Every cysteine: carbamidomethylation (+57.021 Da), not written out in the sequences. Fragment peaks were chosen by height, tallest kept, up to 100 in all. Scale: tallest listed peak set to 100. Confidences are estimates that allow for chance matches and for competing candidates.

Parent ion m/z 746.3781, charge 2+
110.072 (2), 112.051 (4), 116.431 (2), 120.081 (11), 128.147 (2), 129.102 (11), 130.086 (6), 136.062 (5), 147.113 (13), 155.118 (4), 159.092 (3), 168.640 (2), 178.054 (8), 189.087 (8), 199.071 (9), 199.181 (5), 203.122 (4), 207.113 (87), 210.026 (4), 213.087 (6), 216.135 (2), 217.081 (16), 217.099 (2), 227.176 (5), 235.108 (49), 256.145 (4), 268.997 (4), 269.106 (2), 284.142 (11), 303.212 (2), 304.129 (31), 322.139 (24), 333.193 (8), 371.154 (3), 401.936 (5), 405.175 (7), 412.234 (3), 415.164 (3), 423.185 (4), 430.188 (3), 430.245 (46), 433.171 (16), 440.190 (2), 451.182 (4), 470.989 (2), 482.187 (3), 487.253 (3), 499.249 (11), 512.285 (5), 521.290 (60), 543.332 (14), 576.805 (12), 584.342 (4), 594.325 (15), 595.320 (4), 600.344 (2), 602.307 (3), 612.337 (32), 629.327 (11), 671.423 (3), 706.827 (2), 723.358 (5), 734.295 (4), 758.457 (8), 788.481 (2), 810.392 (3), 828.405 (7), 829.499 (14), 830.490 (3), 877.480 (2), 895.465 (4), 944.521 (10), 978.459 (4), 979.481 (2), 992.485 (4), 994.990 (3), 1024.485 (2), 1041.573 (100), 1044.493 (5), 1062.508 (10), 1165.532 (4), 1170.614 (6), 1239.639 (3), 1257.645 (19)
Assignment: SFSEPDASKLPWK, very high
Elemental formula: C69H102N16O21 | Calculated monoisotopic mass: 1490.7405 Da | Intensity explained: 80% | Cleavages seen: 11 of 12 | Residues the ladder does not order: S1-F2
Interpreted peaks:
147.113	y1 +K
333.193	y2 +W
430.245	y3 +P
543.332	y4 +L
671.423	y5 +K
758.457	y6 +S
829.499	y7 +A
944.521	y8 +D
1041.573	y9 +P
521.290	y9++
1170.614	y10 +E
1257.645	y11 +S
629.327	y11++
235.108	b2 +SF
322.139	b3 +S
451.182	b4 +E
734.295	b7 +PDA
1062.508	b10 +SKL
129.102	y1-H2O
130.086	y1-NH3
412.234	y3-H2O
512.285	y9-H2O++
576.805	y10-H2O++
1239.639	y11-H2O
217.099	b2-H2O
304.129	b3-H2O
433.171	b4-H2O
1044.493	b10-H2O
207.113	a2
423.185	a4
189.087	int. SE-CO
199.071	int. SE-H2O
213.087	int. PD
216.135	int. SK
217.081	int. SE
371.154	int. PDAS
499.249	int. PDASK
612.337	int. PDASKL
120.081	imm(F)
159.092	imm(W)

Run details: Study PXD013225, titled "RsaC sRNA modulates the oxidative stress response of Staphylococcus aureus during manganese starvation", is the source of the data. Organism: Staphylococcus aureus. The sample: material: cytoplasmic proteins; method: label-free nanoLC-MS/MS. The sample was digested using trypsin.